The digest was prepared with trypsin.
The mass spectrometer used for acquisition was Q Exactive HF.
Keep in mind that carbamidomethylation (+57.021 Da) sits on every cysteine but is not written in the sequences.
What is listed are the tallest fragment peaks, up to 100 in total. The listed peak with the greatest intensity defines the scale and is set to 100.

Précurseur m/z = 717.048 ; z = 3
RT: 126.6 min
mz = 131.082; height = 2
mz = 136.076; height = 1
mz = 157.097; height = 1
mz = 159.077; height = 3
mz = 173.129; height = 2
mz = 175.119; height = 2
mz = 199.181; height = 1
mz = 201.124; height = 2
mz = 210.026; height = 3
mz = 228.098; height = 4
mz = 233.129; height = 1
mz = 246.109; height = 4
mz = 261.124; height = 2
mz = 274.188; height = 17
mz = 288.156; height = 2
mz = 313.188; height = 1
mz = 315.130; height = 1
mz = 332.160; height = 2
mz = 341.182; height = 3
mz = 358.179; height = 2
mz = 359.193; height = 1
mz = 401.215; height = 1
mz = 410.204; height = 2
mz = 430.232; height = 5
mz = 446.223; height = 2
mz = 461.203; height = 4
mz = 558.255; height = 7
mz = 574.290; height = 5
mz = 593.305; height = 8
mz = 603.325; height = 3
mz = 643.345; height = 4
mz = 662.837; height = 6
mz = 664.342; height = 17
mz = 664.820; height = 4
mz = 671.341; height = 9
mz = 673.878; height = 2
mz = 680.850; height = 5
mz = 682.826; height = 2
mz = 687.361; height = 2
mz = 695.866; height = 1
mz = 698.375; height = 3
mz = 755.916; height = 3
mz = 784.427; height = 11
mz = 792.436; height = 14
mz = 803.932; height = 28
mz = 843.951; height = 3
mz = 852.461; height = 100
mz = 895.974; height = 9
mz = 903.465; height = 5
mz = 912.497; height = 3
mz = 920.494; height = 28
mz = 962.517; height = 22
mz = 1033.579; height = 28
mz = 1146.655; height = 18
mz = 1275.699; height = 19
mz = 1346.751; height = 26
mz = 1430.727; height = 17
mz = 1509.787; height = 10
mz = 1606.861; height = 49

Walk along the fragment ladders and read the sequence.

The precursor ion (m/z 717.048, charge 3+) has a neutral mass of 2148.122 Da.

The y-ion series, read from the C-terminus, with a start of 19.018 (water plus a proton):
y1 175.119: +156.101 = R
y2 274.188: +99.069 = V
y(n) 593.305: +319.117 = an unread stretch
y(n) 664.342: +71.037 = A
y(n) 792.436: +128.094 = K
y(n) 920.494: +128.058 = Q
y(n) 1033.579: +113.085 = L/I
y(n) 1146.655: +113.076 = L/I
y(n) 1275.699: +129.044 = E
y(n) 1346.751: +71.052 = A
y(n) 1606.861: +260.110 = a gap that could be L/I + M(+15.99), or P + Y
The last y ion falls 542.27 short of MH+, which corresponds to an unread stretch

b ladder (N-terminus first), start = proton (1.007):
b2 159.077: +158.070 = a gap that could be A + S, or G + T
b3 246.109: +87.032 = S
b4 359.193: +113.084 = L/I
b5 446.223: +87.030 = S

Across the two ladders, b 446.223 to the complement of y 1606.861: 97.05 = P

What the steps support is [158.070]SLSP[260.110]AELLQKA[319.117]VR; they leave the rest open. I and L are not distinguished.

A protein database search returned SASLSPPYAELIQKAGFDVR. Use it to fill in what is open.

SA accounts for the 158.070 gap (calc. 158.069).
PY accounts for the 260.110 gap (calc. 260.116).
GFD accounts for the 319.117 gap (calc. 319.117).
Calculated mass 2148.122 Da; observed 2148.122 Da.

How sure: 99%
Fragment assignments: 175.119 is y1 +R; 274.188 is y2 +V; 593.305 is y5 +GFD; 664.342 is y6 +A; 792.436 is y7 +K; 920.494 is y8 +Q; 1033.579 is y9 +I; 1146.655 is y10 +L; 1275.699 is y11 +E; 1346.751 is y12 +A; 673.878 is y12^2+; 1606.861 is y14 +PY; 803.932 is y14^2+; 852.461 is y15^2+ +P; 895.974 is y16^2+ +S; 159.077 is b2 +SA; 246.109 is b3 +S; 359.193 is b4 +L; 446.223 is b5 +S; 903.465 is y8-NH3; 843.951 is y15-NH3^2+; 228.098 is b3-H2O; 341.182 is b4-H2O; 131.082 is a2; 173.129 is int. SL-CO; 201.124 is int. SL; 233.129 is int. PY-CO; 261.124 is int. PY; 288.156 is int. SLS; 332.160 is int. PYA; 358.179 is int. PPY; 461.203 is int. PYAE; 558.255 is int. PPYAE; 574.290 is int. PYAEL; 671.341 is int. PPYAEL; 136.076 is Imm-Y